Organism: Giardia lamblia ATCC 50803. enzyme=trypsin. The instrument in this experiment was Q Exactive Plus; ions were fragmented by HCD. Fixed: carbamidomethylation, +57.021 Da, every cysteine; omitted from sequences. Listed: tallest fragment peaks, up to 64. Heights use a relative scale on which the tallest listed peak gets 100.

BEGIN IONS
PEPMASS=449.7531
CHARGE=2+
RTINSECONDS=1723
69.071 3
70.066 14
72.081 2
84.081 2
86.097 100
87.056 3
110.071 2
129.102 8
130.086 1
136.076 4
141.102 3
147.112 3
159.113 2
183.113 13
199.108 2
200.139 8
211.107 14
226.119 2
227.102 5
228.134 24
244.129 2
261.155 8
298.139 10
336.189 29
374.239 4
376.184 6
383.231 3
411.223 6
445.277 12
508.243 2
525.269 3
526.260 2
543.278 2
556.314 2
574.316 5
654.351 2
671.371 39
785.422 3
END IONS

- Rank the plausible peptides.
  INPEALNK
Estimated confidence: 0.99

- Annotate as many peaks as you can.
  70.066,imm(P)
84.081,imm(K-NH3)
86.097,imm(L/I)
87.056,imm(N)
129.102,y1-H2O+
130.086,y1-NH3+
147.112,y1+
199.108,internal PE-CO
200.139,a2+
211.107,b2-NH3+
227.102,internal PE
228.134,b2+
244.129,y2-NH3+
261.155,y2+
298.139,internal PEA
336.189,y6++
374.239,y3+
411.223,internal PEAL
445.277,y4+
508.243,b5-NH3+
525.269,b5+
556.314,y5-H2O+
574.316,y5+
654.351,y6-NH3+
671.371,y6+
785.422,y7+

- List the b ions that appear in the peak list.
  b2 and b5.

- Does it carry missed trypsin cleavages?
  No.

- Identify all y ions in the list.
  y1, y2, y3, y4, y5, y6 and y7.

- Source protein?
  Ribosomal protein L10a (GL50803_001345, A0A644FB74, Giardia intestinalis), residues 4 to 11.